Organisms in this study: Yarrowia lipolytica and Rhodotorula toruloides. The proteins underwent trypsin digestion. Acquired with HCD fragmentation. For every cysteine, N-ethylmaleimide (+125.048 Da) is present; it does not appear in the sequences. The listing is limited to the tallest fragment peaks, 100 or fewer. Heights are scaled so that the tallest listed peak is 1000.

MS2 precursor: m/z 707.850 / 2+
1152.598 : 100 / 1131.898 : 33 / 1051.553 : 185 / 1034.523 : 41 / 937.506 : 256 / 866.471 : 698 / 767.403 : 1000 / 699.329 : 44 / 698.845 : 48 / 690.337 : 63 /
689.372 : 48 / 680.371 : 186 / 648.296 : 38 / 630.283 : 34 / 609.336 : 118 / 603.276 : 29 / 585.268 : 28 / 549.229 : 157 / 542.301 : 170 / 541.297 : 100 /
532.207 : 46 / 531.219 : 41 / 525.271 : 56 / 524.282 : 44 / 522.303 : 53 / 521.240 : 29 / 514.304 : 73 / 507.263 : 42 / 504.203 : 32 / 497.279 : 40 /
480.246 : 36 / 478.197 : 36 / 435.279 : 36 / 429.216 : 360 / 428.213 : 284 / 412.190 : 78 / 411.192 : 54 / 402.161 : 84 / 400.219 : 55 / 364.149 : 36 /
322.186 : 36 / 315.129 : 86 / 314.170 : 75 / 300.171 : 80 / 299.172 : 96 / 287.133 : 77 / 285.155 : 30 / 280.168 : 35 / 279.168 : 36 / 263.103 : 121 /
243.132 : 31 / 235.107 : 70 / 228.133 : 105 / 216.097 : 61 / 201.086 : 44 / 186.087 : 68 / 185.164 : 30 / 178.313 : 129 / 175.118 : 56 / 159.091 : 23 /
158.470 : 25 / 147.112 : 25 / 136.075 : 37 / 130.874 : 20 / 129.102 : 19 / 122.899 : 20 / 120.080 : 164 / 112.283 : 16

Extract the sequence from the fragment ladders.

The precursor is at m/z 707.850, its charge is 2+, and its neutral mass is 1413.685 Da.

Reading from the C-terminal end, the y series starts at water plus a proton (19.018):
y1 175.118: +156.100 = R
y2 322.186: +147.068 = F
y4 522.303: +200.117 = perhaps L/I + S, or T + V (order unknown)
y5 609.336: +87.033 = S
y6 680.371: +71.035 = A
y7 767.403: +87.032 = S
y8 866.471: +99.068 = V
y9 937.506: +71.035 = A
y10 1051.553: +114.047 = N
y11 1152.598: +101.045 = T
The whole peptide (MH+) lies 262.09 above the last y ion, matching perhaps D + F, or M + M (order unknown)

b-ion series, N-terminus onward, starting at 1.007 (a proton):
b2 263.103: +262.096 = perhaps D + F, or M + M (order unknown)
b3 364.149: +101.046 = T
b4 478.197: +114.048 = N
b5 549.229: +71.032 = A
b6 648.296: +99.067 = V

What the steps support is [262.096 Da]TNAVSAS[200.117 Da]FR; they leave the rest open.

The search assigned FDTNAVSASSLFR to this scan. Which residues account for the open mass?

FD weighs 262.095, for the gap of 262.096.
SL weighs 200.116, for the gap of 200.117.
Its calculated mass is 1413.689 Da, and the precursor gives 1413.685.

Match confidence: very high, 99%
Annotation:
imm F 120.080
y1 175.118
internal NA 186.087
internal TN 216.097
a2 235.107
b2 263.103
internal NAV 285.155
internal TNA 287.133
y2 322.186
b3 364.149
internal DTNA 402.161
b4 478.197
y4 522.303
b5-H2O 531.219
b5-NH3 532.207
b5 549.229
y5 609.336
b6-H2O 630.283
b6 648.296
y6 680.371
p-H2O 2+ 698.845
p-NH3 2+ 699.329
y7 767.403
y8 866.471
y9 937.506
y10-NH3 1034.523
y10 1051.553
y11 1152.598